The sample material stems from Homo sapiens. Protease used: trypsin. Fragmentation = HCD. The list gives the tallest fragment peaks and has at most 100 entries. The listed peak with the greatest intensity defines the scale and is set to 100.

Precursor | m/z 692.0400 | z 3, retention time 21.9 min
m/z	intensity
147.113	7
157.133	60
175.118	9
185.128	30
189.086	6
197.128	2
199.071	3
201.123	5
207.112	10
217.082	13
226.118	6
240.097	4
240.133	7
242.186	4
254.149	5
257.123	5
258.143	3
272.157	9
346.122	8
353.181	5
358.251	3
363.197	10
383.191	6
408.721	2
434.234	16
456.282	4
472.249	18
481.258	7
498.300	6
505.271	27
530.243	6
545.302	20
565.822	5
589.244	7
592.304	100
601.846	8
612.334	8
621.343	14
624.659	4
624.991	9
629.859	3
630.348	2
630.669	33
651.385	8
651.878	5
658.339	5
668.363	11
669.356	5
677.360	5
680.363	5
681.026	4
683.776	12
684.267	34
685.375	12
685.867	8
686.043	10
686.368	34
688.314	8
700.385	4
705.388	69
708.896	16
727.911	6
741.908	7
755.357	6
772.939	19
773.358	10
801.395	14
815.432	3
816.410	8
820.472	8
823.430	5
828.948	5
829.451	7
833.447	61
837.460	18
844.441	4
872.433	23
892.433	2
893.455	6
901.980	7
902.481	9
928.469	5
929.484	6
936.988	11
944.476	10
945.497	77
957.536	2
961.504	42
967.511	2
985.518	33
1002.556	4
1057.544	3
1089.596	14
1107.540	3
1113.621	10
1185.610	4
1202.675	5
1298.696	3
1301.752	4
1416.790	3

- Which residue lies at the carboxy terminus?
  Arginine, symbol R.

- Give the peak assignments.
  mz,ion
175.118,y1
363.197,y3
434.234,y4
505.271,y5
592.304,y6
705.388,y7
833.447,y8
961.504,y9
481.258,y9++
1089.596,y10
545.302,y10++
1202.675,y11
601.846,y11++
1301.752,y12
651.385,y12++
1416.790,y13
708.896,y13++
772.939,y14++
837.460,y15++
901.980,y16++
945.497,y17++
630.669,y17+++
668.363,y18+++
185.128,b2
272.157,b3
530.243,b5
658.339,b6
773.358,b7
872.433,b8
985.518,b9
1113.621,b10
621.343,b11++
685.375,b12++
741.908,b13++
815.432,y8-H2O
816.410,y8-NH3
944.476,y9-NH3
472.249,y9-H2O++
700.385,y13-NH3++
828.948,y15-NH3++
936.988,y17-NH3++
254.149,b3-H2O
383.191,b4-H2O
755.357,b7-H2O
967.511,b9-H2O
612.334,b11-H2O++
157.133,a2
630.348,a6
844.441,a8
686.043,precursor-H2O+++
686.368,precursor-NH3+++
189.086,int TS
199.071,int SE-H2O
201.123,int LS
217.082,int SE
240.133,int EK-H2O
242.186,int LK
257.123,int QQ
258.143,int EK
346.122,int SEE
456.282,int KDVL
498.300,int LKQQ
829.451,y15-NH3++ isotope
902.481,y16++ isotope

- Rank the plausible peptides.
  ALSEEKDVLKQQLSAATSR
Chance of being right: 0.99
Alternatives: nothing close